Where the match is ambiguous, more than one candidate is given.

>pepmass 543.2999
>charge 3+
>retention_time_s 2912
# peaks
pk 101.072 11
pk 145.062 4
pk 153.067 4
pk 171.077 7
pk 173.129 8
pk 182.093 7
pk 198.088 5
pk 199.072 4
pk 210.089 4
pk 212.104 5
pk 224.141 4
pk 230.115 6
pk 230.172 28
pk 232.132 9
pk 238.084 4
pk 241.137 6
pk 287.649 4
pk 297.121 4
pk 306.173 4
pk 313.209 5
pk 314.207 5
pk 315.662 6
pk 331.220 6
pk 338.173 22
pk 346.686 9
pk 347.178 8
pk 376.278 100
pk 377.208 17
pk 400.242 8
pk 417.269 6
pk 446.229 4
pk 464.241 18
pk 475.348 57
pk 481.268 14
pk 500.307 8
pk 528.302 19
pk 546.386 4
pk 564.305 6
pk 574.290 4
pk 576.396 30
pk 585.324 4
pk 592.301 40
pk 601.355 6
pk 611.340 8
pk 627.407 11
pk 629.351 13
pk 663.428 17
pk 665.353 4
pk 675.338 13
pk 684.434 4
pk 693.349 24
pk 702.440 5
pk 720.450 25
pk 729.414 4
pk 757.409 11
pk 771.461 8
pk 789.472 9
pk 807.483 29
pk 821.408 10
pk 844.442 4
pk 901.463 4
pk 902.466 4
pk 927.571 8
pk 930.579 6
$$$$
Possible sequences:
- [TMT6plex]-M[Oxidation]SQTQSGSTVK[TMT6plex] (very high)
Chemical formula: C61[13C]8H120N16[15N]2O24S
Intensity explained: 70%
Backbone bonds with an ion: 10 of 10
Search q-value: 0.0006
Source protein: Protease 1 (P15636)
Protein's organism: Achromobacter lyticus
Neutral mass: 1626.878 Da
Cleavage: one end was not made by the enzyme
Assignments: imm(Q) at 101.072, internal-SG at 145.062, internal-QT-H2O at 212.104, internal-QT at 230.115, whole tag at 230.172, y1 at 376.278, b1 at 377.208, b2-CH4SO at 400.242, b2-H2O at 446.229, b2 at 464.241, y2 at 475.348, b3-CH4SO at 528.302, a3 at 564.305, b3-H2O at 574.290, y3 at 576.396, b3 at 592.301, b4-CH4SO at 629.351, y4 at 663.428, a4 at 665.353, b4-H2O at 675.338, b4 at 693.349, y5-H2O at 702.440, y5 at 720.450, b5-CH4SO at 757.409, y6-H2O at 789.472, y6 at 807.483, b5 at 821.408, b6-CH4SO at 844.442, b7-CH4SO at 901.463, b7-CH4SO 13C at 902.466

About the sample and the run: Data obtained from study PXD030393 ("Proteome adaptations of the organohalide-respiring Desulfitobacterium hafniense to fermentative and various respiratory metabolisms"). Sample origin: Desulfitobacterium hafniense DCB-2. Digestion enzyme: trypsin. Data were collected with HCD fragmentation on Orbitrap Fusion Lumos.